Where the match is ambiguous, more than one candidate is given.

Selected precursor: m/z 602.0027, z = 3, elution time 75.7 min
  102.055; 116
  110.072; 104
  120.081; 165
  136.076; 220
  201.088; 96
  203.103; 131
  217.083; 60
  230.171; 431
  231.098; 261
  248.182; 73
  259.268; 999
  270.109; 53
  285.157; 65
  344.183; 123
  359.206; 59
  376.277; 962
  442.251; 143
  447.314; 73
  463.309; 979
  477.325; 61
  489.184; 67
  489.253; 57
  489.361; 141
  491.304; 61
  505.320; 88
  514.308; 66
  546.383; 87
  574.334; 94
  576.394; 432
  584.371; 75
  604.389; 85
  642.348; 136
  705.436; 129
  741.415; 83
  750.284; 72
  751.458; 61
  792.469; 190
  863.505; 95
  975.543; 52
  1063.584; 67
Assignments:
- 376.277: y1 +K[TMT6plex]
- 463.309: y2 +S
- 576.394: y3 +L
- 705.436: y4 +E
- 792.469: y5 +S
- 863.505: y6 +A
- 1063.584: y8 +AE
- 231.098: b2 +TE
- 344.183: b3 +L
- 642.348: b6 +INA
- 741.415: b7 +V
- 203.103: a2
- 201.088: internal AE
- 217.083: internal SE
- 285.157: internal NAV
- 102.055: E immonium
- 230.171: intact tag
Proposed peptide: TELINAVAEASELSK[TMT6plex] (prob. 0.99)
Formula: C75[13C]4H135N18[15N]O28
Calculated mass: 1802.9828 Da
Precursor error: +1.9 ppm
Share of listed intensity explained: 60%
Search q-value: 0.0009
Source protein: DNA-binding protein HU 1 (hbs, P08821)
Taxon: Bacillus subtilis
Observed mass: 1802.986 Da

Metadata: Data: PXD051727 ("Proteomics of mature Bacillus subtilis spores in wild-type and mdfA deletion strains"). Sample origin: Bacillus subtilis PY79. The protease here was trypsin. The mass spectrometer used for acquisition was Orbitrap Fusion.